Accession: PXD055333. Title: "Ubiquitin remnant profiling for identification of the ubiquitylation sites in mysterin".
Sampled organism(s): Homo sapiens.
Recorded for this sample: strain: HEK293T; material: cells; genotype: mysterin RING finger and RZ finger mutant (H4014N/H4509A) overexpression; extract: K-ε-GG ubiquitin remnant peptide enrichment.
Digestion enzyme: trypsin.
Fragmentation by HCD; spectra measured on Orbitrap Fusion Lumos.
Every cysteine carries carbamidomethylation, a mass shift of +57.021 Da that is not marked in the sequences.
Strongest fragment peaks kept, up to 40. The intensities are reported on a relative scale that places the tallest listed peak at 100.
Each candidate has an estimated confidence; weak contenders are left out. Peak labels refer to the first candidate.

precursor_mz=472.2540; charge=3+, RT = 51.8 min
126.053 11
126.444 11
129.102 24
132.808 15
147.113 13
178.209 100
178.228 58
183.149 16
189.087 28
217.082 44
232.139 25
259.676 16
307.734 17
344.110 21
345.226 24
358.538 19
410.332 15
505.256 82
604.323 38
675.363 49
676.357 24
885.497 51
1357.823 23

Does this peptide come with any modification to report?
Modified: yes (a diglycine remnant of ubiquitin on K4).

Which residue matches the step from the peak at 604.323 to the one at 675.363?
The gap comes to 71.040. The residue that fits is alanine (A), residue mass 71.037.

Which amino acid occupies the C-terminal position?
The residue is arginine (R).

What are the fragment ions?
ion	m/z
y_2+ +GR	232.14
y_3+ +L	345.23
y_4+ +C	505.26
y_5+ +V	604.32
y_6+ +A	675.36
y_8+ +PL	885.50
b_2+ +SE	217.08
a_2+	189.09

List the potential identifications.
SEAK(+114.04)PLAVCLGR
Reliability: 99%

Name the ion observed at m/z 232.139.
The peak at m/z 232.139 belongs to y_2+, i.e. the last 2 residues (GR), charge 1+.